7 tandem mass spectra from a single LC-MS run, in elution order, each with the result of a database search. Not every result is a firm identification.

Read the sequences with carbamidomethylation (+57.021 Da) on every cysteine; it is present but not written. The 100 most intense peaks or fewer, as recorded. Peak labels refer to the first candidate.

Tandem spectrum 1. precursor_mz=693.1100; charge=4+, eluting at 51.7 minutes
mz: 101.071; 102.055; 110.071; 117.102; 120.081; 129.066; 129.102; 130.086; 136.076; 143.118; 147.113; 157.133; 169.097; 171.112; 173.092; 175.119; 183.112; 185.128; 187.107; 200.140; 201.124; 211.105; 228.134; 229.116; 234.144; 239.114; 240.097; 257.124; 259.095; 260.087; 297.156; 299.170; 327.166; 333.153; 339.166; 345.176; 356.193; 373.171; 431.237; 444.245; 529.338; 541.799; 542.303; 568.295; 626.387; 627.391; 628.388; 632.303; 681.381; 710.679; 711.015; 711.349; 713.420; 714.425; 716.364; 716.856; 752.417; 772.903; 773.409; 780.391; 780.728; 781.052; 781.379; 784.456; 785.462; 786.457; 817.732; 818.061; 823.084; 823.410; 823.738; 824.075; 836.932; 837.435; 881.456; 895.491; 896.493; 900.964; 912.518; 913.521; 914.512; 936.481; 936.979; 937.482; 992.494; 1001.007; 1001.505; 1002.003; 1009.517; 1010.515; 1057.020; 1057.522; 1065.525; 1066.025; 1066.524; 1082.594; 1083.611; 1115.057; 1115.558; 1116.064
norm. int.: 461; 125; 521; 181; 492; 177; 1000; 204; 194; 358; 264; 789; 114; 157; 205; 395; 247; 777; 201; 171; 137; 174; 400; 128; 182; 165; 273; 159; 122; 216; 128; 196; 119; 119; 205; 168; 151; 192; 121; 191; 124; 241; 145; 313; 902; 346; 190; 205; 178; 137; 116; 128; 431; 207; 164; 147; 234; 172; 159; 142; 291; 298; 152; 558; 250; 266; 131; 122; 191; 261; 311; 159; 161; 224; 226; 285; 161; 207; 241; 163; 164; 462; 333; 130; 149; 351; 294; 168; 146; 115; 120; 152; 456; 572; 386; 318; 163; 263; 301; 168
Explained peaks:
  175.12 y1
  431.24 y3
  568.30 y4
  681.38 y5
  752.42 y6
  881.46 y7
  1009.52 y8
  716.36 y11++
  772.90 y12++
  836.93 y13++
  900.96 y14++
  936.48 y15++
  1001.01 y16++
  1065.53 y17++
  710.68 y17+++
  1115.06 y18++
  185.13 b2
  992.49 y8-NH3
  1057.02 y17-NH3++
  157.13 a2
  299.17 internal AVQ
  356.19 internal VQQ
  101.07 Imm-Q
  102.06 Imm-E
  110.07 Imm-H
  711.02 y17+++ 13C
  711.35 y17+++ 13C2
  773.41 y12++ 13C
  837.44 y13++ 13C
  936.98 y15++ 13C
  937.48 y15++ 13C2
  1001.51 y16++ 13C
  1002.00 y16++ 13C2
  1010.52 y8 13C
  1057.52 y17-NH3++ 13C
  1066.03 y17++ 13C
  1066.52 y17++ 13C2
  1115.56 y18++ 13C
  1116.06 y18++ 13C2
Candidate sequences:
1. LAVQQVEEAQQLREHQEALHQQR selected as M+1 (85%)
2. another sequence or form (15%)
Formula: C116H190N40O39; Theoretical neutral mass: 2767.4114 Da; Measured neutral mass: 2768.411 Da (M+1 peak); Residues the ladder does not order: L1-A2, V3-Q5, R13-H15

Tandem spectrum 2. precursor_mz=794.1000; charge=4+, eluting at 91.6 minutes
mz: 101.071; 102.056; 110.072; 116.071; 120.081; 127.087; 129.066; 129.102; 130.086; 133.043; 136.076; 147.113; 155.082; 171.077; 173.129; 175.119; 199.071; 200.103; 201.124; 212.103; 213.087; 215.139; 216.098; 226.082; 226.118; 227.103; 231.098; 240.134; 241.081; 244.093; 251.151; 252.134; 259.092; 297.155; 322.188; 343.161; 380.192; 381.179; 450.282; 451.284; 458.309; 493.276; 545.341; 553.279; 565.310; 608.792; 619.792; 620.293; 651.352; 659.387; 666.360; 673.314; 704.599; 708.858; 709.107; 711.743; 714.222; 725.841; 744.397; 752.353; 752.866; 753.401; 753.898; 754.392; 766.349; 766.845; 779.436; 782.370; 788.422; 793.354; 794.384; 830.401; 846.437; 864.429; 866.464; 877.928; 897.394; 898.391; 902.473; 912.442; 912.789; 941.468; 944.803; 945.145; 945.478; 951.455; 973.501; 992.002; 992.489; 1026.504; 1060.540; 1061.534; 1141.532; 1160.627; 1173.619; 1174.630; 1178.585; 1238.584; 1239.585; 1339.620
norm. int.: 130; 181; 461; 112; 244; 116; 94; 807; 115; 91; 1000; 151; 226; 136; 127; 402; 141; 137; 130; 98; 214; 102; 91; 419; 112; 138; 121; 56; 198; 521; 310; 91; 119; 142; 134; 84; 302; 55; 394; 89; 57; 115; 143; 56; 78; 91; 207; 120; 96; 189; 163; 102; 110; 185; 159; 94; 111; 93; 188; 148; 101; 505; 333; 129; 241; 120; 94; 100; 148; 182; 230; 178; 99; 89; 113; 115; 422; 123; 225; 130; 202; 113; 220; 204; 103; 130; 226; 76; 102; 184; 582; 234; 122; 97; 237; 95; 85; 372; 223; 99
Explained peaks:
  147.11 y1
  450.28 y3
  565.31 y4
  666.36 y5
  779.44 y6
  866.46 y7
  1026.50 y8
  1141.53 y9
  381.18 y9+++
  1238.58 y10
  619.79 y10++
  1339.62 y11
  251.15 b2
  380.19 b3
  493.28 b4
  782.37 b7
  897.39 b8
  129.10 y1-H2O
  130.09 y1-NH3
  725.84 y12-NH3++
  101.07 Imm-Q
  102.06 Imm-E
  110.07 Imm-H
  120.08 Imm-F
  133.04 Imm-C(cam)
  136.08 Imm-Y
  451.28 y3 13C
  620.29 y10++ 13C
  898.39 b8 13C
  1239.59 y10 13C
Candidate sequences:
1. IHELSSDDYSTEEEAQTPDCSITDFRK (99%)
Formula: C132H201N35O54S; Theoretical neutral mass: 3172.3779 Da; Measured neutral mass: 3172.371 Da; Residues the ladder does not order: I1-H2, S5-D7, Y9-Q16, F25-R26
Probably mixed in: ENVPPGPEVCITHQEGEKISANENSLAVR/4 at m/z 794.39, with y1 175.12, b2 244.09, b3 343.16, y4 458.31, y5 545.34, y6 659.39, y7 788.42, y8 902.47, y9 973.50, y10 1060.54, y11 1173.62

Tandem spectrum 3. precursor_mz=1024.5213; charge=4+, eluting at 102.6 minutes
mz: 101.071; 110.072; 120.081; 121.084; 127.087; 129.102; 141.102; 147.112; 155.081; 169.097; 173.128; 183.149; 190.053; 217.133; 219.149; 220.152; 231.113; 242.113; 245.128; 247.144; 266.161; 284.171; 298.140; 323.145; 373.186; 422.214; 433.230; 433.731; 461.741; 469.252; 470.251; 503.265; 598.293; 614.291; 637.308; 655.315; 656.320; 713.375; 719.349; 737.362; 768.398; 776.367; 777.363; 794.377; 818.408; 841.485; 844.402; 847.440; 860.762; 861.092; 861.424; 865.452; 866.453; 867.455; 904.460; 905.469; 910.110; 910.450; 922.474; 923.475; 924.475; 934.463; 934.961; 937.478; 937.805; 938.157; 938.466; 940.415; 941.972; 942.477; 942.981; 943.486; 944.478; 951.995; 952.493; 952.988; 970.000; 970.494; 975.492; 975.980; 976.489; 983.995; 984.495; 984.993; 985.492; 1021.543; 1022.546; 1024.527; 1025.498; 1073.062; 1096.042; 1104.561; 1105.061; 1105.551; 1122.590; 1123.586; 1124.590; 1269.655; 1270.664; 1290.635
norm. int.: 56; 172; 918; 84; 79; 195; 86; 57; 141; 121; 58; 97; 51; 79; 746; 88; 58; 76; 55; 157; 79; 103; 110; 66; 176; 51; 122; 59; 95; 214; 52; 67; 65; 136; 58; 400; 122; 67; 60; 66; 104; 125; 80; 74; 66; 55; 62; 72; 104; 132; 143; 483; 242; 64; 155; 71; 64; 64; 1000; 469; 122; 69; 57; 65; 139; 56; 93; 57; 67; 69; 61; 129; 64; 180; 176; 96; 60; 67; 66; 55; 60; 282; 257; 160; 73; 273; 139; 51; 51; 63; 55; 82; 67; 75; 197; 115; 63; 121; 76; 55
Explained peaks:
  147.11 y1
  284.17 y2
  469.25 y5
  598.29 y6
  655.32 y7
  768.40 y8
  865.45 y9
  433.23 y9++
  922.47 y10
  461.74 y10++
  1021.54 y11
  1122.59 y12
  1269.66 y13
  941.97 y19++
  247.14 b2
  129.10 y1-H2O
  266.16 y2-H2O
  847.44 y9-H2O
  904.46 y10-H2O
  219.15 a2
  127.09 internal PG-CO
  141.10 internal PA-CO
  155.08 internal PG
  169.10 internal PA
  217.13 internal PF-CO
  242.11 internal PGS
  245.13 internal PF
  298.14 internal PAE
  323.15 internal GQH
  373.19 internal PFQ
  422.21 internal GQHV
  614.29 internal PGSPFQ
  101.07 Imm-Q
  110.07 Imm-H
  120.08 Imm-F
  121.08 Imm-F 13C
  220.15 a2 13C
  433.73 y9++ 13C
  470.25 y5 13C
  656.32 y7 13C
  866.45 y9 13C
  867.46 y9 13C2
  905.47 y10-H2O 13C
  923.48 y10 13C
  924.48 y10 13C2
  942.48 y19++ 13C
  942.98 y19++ 13C2
  943.49 y19++ 13C3
  1022.55 y11 13C
  1123.59 y12 13C
  1124.59 y12 13C2
  1270.66 y13 13C
Candidate sequences:
1. FVPAEM[+15.9949]GTHTVSVKYKGQHVPGSPFQFTVGPLGEGGAHK (90%)
Formula: C186H280N50O53S; Theoretical neutral mass: 4094.0473 Da; Measured neutral mass: 4094.056 Da; Residues the ladder does not order: F1-V2, P3-V20, P21-Q26, G35-A37

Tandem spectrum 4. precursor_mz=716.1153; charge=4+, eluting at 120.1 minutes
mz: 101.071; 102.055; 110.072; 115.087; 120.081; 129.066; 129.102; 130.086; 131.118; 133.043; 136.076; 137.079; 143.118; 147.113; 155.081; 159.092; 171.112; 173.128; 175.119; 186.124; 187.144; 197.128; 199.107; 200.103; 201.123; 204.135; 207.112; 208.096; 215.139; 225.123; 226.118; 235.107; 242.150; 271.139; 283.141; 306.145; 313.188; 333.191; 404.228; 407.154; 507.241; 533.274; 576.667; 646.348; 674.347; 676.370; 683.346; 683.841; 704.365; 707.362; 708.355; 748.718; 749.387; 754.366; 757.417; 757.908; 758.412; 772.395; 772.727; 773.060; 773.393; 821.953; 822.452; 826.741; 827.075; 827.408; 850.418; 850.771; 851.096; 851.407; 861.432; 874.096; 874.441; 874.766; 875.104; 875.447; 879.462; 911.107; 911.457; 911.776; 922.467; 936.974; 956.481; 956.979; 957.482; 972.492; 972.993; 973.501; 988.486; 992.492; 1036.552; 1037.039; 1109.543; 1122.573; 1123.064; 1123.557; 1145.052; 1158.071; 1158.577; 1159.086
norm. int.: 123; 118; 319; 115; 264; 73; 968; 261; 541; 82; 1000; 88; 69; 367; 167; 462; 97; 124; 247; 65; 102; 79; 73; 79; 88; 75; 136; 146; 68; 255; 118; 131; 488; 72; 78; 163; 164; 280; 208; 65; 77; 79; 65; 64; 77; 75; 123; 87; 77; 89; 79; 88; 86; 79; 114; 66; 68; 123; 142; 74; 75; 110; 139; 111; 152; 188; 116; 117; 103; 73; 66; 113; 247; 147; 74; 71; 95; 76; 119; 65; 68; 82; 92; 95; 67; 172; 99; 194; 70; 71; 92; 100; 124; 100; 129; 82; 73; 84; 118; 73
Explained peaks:
  147.11 y1
  333.19 y2
  404.23 y3
  533.27 y4
  646.35 y5
  821.95 y13++
  879.46 y14++
  936.97 y15++
  972.49 y16++
  1036.55 y17++
  1122.57 y19++
  748.72 y19+++
  1158.07 y20++
  772.40 y20+++
  826.74 y21+++
  850.42 y22+++
  874.10 y23+++
  242.15 b2
  313.19 b3
  129.10 y1-H2O
  130.09 y1-NH3
  225.12 b2-NH3
  271.14 internal QAA
  306.15 internal AAY
  407.15 internal YAGD
  101.07 Imm-Q
  102.06 Imm-E
  136.08 Imm-Y
  159.09 Imm-W
  137.08 Imm-Y 13C
  772.73 y20+++ 13C
  773.06 y20+++ 13C2
  773.39 y20+++ 13C3
  822.45 y13++ 13C
  827.08 y21+++ 13C
  827.41 y21+++ 13C2
  972.99 y16++ 13C
  973.50 y16++ 13C2
  1158.58 y20++ 13C
  1159.09 y20++ 13C2
Candidate sequences:
1. LQAAYAGDKADDIQKRENEVLEAWK (99%)
Formula: C125H197N35O42; Theoretical neutral mass: 2860.4355 Da; Measured neutral mass: 2860.432 Da; Residues the ladder does not order: L1-Q2, G7-D8, I13-V20

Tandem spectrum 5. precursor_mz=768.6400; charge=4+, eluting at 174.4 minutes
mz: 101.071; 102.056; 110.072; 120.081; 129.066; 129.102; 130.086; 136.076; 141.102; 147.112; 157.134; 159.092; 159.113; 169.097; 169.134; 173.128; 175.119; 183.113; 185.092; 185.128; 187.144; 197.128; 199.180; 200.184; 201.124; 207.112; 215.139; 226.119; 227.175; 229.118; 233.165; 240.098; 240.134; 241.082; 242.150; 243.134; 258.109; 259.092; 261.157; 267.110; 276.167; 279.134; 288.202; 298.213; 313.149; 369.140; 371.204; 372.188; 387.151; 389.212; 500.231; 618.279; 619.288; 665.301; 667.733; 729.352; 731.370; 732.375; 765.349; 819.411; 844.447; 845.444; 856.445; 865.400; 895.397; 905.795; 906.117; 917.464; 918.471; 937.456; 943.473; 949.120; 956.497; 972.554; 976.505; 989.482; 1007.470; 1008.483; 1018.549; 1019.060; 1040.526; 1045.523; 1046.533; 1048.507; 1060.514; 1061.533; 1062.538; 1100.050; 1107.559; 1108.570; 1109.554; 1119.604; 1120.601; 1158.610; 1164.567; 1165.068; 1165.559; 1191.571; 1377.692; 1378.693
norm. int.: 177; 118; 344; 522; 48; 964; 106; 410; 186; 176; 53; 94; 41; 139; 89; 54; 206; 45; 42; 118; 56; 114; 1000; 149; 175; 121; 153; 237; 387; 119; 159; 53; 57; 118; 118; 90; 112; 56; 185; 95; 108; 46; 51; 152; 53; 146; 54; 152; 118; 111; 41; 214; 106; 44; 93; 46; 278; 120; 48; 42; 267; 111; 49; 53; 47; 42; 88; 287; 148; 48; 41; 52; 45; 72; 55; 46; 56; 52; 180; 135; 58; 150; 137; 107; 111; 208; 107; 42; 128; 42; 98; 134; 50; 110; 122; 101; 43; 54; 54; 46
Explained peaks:
  147.11 y1
  261.16 y2
  389.21 y3
  618.28 y5
  731.37 y6
  844.45 y7
  972.55 y8
  1119.60 y9
  1377.69 y11
  976.51 y16++
  1109.55 y18++
  906.12 y22+++
  949.12 y23+++
  227.18 b2
  129.10 y1-H2O
  130.09 y1-NH3
  371.20 y3-H2O
  372.19 y3-NH3
  1164.57 y19-H2O++
  199.18 a2
  369.14 internal EEQ-H2O
  387.15 internal EEQ
  500.23 internal LEEQ
  101.07 Imm-Q
  102.06 Imm-E
  110.07 Imm-H
  120.08 Imm-F
  200.18 a2 13C
  619.29 y5 13C
  732.38 y6 13C
  845.44 y7 13C
  1120.60 y9 13C
  1165.07 y19-H2O++ 13C
  1378.69 y11 13C
Candidate sequences:
1. LLEEQLQHEISN[+0.9840]KMEEFKILNDQNK (45%)
2. LLEEQLQ[+0.9840]HEISNKMEEFKILNDQNK (25%)
3. LLEEQ[+0.9840]LQHEISNKMEEFKILNDQNK (25%)
The site of the modification is ambiguous.
Measured neutral mass: 3070.531 Da

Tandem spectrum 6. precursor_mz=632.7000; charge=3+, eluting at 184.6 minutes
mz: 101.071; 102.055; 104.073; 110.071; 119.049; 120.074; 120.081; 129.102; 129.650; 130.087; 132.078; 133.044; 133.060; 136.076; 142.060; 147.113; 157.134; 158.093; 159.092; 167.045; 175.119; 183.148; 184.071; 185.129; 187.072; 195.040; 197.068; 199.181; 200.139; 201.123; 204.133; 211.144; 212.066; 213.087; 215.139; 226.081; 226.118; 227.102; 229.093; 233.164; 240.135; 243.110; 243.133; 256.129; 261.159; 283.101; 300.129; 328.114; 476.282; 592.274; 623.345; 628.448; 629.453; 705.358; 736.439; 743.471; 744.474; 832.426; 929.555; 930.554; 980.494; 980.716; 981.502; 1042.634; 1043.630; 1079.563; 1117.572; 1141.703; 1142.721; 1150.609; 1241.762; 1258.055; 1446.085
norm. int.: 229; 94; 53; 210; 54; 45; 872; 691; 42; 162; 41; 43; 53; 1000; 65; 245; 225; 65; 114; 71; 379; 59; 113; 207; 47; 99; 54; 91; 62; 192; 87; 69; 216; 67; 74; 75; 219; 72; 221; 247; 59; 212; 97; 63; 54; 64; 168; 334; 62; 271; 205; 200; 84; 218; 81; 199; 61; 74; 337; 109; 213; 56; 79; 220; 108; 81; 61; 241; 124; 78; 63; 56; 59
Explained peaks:
  175.12 y1
  628.45 y5
  743.47 y6
  929.56 y7
  1042.63 y8
  1141.70 y9
  229.09 b2
  300.13 b3
  158.09 y1-NH3
  212.07 b2-NH3
  283.10 b3-NH3
  101.07 Imm-Q
  159.09 Imm-W
  629.45 y5 13C
  744.47 y6 13C
  930.55 y7 13C
  1043.63 y8 13C
Candidate sequences:
1. NNALNQVVLWDKIVLR selected as M+1 (90%)
Formula: C86H143N25O23; Theoretical neutral mass: 1894.0789 Da; Measured neutral mass: 1895.078 Da (M+1 peak); Residues the ladder does not order: L4-V7, K12-L15

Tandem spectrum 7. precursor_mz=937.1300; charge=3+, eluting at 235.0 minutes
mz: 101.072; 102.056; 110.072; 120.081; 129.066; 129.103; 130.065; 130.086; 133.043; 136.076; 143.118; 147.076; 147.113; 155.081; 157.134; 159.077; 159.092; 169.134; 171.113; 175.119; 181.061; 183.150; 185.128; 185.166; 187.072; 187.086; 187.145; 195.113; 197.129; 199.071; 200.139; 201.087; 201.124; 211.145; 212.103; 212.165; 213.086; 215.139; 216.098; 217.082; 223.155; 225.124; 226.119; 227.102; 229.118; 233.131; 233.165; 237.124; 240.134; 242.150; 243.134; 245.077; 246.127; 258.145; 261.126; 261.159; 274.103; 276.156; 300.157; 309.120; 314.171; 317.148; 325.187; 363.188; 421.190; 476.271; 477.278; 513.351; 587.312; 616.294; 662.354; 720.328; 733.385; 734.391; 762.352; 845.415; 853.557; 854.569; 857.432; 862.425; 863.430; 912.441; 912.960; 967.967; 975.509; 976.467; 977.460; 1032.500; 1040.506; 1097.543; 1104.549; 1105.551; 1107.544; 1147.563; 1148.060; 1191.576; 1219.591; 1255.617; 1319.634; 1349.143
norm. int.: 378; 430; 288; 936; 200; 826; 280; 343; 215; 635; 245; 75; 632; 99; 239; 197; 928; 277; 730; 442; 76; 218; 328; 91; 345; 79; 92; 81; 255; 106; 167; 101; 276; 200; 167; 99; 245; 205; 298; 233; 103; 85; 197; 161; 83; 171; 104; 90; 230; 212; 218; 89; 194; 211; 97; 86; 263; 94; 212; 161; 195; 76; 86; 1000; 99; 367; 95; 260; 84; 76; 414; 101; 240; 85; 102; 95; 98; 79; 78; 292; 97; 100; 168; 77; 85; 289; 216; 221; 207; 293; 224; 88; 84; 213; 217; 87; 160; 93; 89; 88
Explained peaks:
  147.11 y1
  276.16 y2
  363.19 y3
  476.27 y4
  662.35 y5
  733.39 y6
  862.43 y7
  975.51 y8
  1104.55 y9
  912.44 y15++
  976.47 y16++
  1040.51 y17++
  1147.56 y19++
  1319.63 y22++
  171.11 b2
  300.16 b3
  616.29 b6
  857.43 b8
  1219.59 b11
  129.10 y1-H2O
  130.09 y1-NH3
  258.15 y2-H2O
  845.42 y7-NH3
  967.97 y16-NH3++
  143.12 a2
  274.10 internal GES
  314.17 internal IEA
  101.07 Imm-Q
  102.06 Imm-E
  120.08 Imm-F
  159.09 Imm-W
  477.28 y4 13C
  734.39 y6 13C
  863.43 y7 13C
  1105.55 y9 13C
  1148.06 y19++ 13C
Candidate sequences:
1. LGESQTLQQFSRDVDEIEAWISEK selected as M+1 (90%)
Formula: C122H190N32O44; Theoretical neutral mass: 2807.3614 Da; Measured neutral mass: 2808.368 Da (M+1 peak); Residues the ladder does not order: L1-G2, S4-Q5, F10-S11, R12-D15

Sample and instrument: Organism of origin: Homo sapiens. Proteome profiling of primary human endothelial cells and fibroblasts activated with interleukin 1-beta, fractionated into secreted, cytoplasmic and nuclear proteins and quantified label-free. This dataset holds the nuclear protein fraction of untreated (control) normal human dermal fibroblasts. The sample: material: primary fibroblasts; treatment: untreated control; extract: nuclear protein fraction; method: LC-MS/MS Q Exactive, data-dependent, label-free. For digestion, trypsin was used. Fragmentation type: HCD.